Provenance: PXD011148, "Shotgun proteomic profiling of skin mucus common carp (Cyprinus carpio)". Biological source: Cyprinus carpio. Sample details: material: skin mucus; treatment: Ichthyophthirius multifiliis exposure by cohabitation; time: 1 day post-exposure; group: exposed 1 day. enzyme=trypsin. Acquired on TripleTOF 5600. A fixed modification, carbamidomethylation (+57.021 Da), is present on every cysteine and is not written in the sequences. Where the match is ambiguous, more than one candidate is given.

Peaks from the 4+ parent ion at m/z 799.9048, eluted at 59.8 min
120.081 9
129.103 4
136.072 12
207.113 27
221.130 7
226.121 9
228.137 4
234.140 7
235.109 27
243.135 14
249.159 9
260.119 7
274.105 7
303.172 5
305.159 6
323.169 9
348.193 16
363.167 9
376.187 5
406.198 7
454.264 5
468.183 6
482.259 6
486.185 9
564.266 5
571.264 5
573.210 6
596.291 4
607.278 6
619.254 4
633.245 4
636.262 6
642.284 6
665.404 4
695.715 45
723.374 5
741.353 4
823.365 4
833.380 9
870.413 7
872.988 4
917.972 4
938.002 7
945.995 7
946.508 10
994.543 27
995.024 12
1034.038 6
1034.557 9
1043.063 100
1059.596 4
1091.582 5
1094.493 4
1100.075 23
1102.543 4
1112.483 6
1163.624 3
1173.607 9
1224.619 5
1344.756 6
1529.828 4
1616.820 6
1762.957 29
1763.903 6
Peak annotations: y18++ at 1043.063, y18+++ at 695.715, y15 at 1762.957, y17++ at 994.543, a2 at 207.113, b2 at 235.109, y19++ at 1100.075, b3 at 348.193, int LE at 243.135, y18-NH3++ at 1034.557, Imm-F at 120.081, int PPQ at 323.169, int TFN at 363.167, b8-H2O at 833.380, y20++ at 1173.607, int ESG at 274.105, int YLE at 406.198, y7 at 870.413, y2 at 234.140, y16++ at 945.995, y4 at 482.259, b10 at 1112.483, y5 at 642.284, y18-H2O++ at 1034.038, b5 at 564.266, y19-NH3++ at 1091.582, y1-H2O at 129.103, y6 at 741.353, y15-H2O++ at 872.988, b10-H2O at 1094.493
Peptide: AYLESGETFNPPQPTVRPLKTEVCTFSK (confidence 99%)
Formula: C143H222N36O45S
Share of listed intensity explained: 69%
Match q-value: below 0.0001
Neutral mass: 3195.590 Da